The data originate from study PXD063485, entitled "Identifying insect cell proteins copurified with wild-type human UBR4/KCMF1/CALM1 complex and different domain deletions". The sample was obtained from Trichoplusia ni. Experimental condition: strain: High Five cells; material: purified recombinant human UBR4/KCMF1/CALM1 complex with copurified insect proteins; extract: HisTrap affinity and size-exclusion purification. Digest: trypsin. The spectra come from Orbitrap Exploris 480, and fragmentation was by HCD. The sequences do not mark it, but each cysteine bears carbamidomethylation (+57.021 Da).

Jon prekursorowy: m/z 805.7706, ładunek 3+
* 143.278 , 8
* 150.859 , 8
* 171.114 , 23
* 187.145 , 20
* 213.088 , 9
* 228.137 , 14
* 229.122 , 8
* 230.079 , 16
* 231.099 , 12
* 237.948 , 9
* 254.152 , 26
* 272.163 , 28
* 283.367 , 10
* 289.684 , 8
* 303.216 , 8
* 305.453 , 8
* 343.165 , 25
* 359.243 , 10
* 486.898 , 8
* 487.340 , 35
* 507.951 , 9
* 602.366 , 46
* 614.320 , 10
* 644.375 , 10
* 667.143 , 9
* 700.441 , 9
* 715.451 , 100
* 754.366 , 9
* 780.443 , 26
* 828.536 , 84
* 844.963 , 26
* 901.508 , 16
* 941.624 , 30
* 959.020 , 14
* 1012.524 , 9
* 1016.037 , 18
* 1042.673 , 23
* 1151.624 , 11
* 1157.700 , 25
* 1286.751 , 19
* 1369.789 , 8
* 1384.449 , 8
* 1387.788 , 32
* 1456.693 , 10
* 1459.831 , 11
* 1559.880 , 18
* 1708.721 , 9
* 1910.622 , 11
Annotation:
| m/z | ion |
|---|---|
| 171.114 | b2 |
| 213.088 | internal ET-18 |
| 228.137 | internal LN |
| 229.122 | internal DI |
| 230.079 | internal ND |
| 231.099 | internal ET |
| 254.152 | b3-18 |
| 272.163 | b3 |
| 303.216 | y2 |
| 343.165 | internal LND |
| 487.340 | y4 |
| 602.366 | y5 |
| 614.320 | b6 |
| 715.451 | y6 |
| 780.443 | y14^2 |
| 828.536 | y7 |
| 844.963 | y15^2 |
| 901.508 | y16^2 |
| 941.624 | y8 |
| 959.020 | y17^2 |
| 1016.037 | y18^2 |
| 1042.673 | y9 |
| 1151.624 | y21^2 |
| 1157.700 | y10 |
| 1286.751 | y11 |
| 1369.789 | y12-18 |
| 1387.788 | y12 |
| 1456.693 | b14-18 |
| 1559.880 | y14 |
First choice: IGTLNDIETATEDTLIIDALRK
Probability: 99%
Modified residues: none; Chemical formula: C104H179N27O38; Monoisotopic mass: 2414.2904 Da; Precursor error: -0.2 ppm; Share of listed intensity explained: 80%; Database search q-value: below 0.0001; Source protein: Uncharacterized protein LOC113496173 isoform X1 (LOC113496173, A0A7E5VRZ5); Location: 776-797; Precursor neutral mass: 2414.290 Da; Stretches of unproven order: T9-A10, A19-L20, R21-K22